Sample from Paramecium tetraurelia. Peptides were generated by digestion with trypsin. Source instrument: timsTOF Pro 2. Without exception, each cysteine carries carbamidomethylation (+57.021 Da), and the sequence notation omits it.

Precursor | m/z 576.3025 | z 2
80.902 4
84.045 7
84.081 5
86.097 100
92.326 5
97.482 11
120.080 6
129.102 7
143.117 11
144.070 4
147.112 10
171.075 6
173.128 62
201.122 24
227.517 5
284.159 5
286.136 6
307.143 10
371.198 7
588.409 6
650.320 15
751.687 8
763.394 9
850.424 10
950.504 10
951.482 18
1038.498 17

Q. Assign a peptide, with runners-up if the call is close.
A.
#1 ISTSIETLCK (99%)

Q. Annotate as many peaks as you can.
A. 84.045 = Imm-E-18 | 84.081 = Imm-K-17 | 86.097 = Imm-L/I | 129.102 = y1-18 | 147.112 = y1 | 173.128 = a2 | 201.122 = b2 | 284.159 = b3-18 | 307.143 = y2 | 371.198 = b4-18 | 650.320 = y5 | 763.394 = y6 | 850.424 = y7 | 951.482 = y8 | 1038.498 = y9

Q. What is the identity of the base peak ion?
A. At m/z 86.097: Imm-L/I, corresponding to the immonium ion of leucine or isoleucine.

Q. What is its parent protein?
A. Casein kinase I (GSPATT00037129001, A0CC28), residues 237 to 246; the same sequence is also encoded elsewhere (other genes: 1).

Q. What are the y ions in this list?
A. y1, y2, y5, y6, y7, y8 and y9.

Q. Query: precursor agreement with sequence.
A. Theory gives m/z 576.3025; the error is then +0.1 ppm.